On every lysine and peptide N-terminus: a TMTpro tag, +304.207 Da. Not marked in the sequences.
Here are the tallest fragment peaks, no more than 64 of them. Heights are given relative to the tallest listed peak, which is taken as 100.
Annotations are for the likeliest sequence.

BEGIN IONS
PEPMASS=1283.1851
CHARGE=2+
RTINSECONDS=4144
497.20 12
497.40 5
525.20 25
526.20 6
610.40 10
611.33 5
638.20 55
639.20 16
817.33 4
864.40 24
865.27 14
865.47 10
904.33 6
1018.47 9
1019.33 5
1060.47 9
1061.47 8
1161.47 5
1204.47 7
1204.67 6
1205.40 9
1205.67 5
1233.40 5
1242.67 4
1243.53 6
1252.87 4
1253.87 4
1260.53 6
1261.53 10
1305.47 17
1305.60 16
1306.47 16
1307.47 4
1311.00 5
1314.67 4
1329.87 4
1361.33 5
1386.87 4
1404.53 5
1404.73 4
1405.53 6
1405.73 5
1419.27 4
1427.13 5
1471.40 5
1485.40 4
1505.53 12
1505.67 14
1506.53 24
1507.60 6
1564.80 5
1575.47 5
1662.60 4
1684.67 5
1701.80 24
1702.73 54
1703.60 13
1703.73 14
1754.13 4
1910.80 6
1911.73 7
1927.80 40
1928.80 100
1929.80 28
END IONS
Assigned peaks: a2 497.20, b2 525.20, b2 M+1 526.20, a3 610.40, b3 638.20, b3 M+1 639.20, y8 817.33, b5 864.40, b5 M+1 865.27, y9 904.33, y10 1018.47, y10 M+1 1019.33, b7 1060.47, b8 1161.47, y11 1204.47, b9-H2O 1242.67, b9 1260.53, y12 1305.47, y13 1404.53, y14 1505.67, y16 1701.80, y18-NH3 1910.80, y18-NH3 M+1 1911.73, y18 1927.80
Suggested sequence: GYLPEPVTVTWNSGTLTNGVR [secure, 99%]
PTMs: only the fixed ones; Formula: C109[13C]7H182N28[15N]2O35; Monoisotopic mass: 2564.3559 Da; Observed mass: 2564.356 Da; Stretches of unproven order: G1-Y2, P4-E5, P6-V7, G14-R21

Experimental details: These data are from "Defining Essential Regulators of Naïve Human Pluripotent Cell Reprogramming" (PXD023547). Organism(s): Homo sapiens. The sample: material: pluripotent stem cell chromatin; extract: anti-PCGF3+5 chromatin immunoprecipitation (RIME). Peptides were generated by digestion with trypsin. The spectra come from Orbitrap Fusion Lumos, and fragmentation was by CID. Fragment masses are of low resolution, good to about 0.5 m/z.